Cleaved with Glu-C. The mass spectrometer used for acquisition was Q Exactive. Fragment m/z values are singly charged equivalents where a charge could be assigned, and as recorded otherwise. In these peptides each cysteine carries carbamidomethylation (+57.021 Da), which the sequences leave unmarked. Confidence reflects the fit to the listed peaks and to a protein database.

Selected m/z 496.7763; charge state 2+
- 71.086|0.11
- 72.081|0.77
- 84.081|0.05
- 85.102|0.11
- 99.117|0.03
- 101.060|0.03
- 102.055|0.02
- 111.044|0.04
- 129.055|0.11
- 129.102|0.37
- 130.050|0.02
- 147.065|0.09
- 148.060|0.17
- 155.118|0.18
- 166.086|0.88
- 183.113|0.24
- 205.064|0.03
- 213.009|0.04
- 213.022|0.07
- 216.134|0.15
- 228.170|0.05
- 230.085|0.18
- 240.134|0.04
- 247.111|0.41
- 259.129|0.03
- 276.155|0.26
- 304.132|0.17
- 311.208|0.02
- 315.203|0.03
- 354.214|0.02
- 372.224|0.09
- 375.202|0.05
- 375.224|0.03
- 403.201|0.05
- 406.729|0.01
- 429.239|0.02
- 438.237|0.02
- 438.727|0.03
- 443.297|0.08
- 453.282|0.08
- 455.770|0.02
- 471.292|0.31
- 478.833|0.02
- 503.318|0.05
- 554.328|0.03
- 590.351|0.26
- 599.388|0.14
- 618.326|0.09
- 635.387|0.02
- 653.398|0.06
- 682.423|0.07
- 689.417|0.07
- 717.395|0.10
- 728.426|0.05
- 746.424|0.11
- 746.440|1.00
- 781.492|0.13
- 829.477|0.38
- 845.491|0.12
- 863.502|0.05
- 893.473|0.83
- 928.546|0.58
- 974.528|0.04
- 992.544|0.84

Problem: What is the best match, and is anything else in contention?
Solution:
* VM[+15.9949]GVSKVKE | near certain, 99%

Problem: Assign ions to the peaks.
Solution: immonium V (72.081), immonium K-17 (84.081), immonium E (102.055), y1-18 (130.050), y1 (148.060), b2-64 (183.113), M[+15.9949]G internal (205.064), SK internal (216.134), KV internal (228.170), b3-64 (240.134), b2 (247.111), y2-17 (259.129), y2 (276.155), b3 (304.132), VSK internal (315.203), GVSK internal (372.224), y3 (375.224), b4 (403.201), y8-18(2+) (438.237), y8-17(2+) (438.727), SKVK internal (443.297), y4 (503.318), b6-64 (554.328), y5 (590.351), b6 (618.326), b7-64 (653.398), y6 (689.417), b7 (717.395), y7-18 (728.426), y7 (746.440), b8-64 (781.492), y8-64 (829.477), b8 (845.491), y8 (893.473), p (992.544)

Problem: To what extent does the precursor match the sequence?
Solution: Calculation gives m/z 496.7759, hence an error of +0.8 ppm.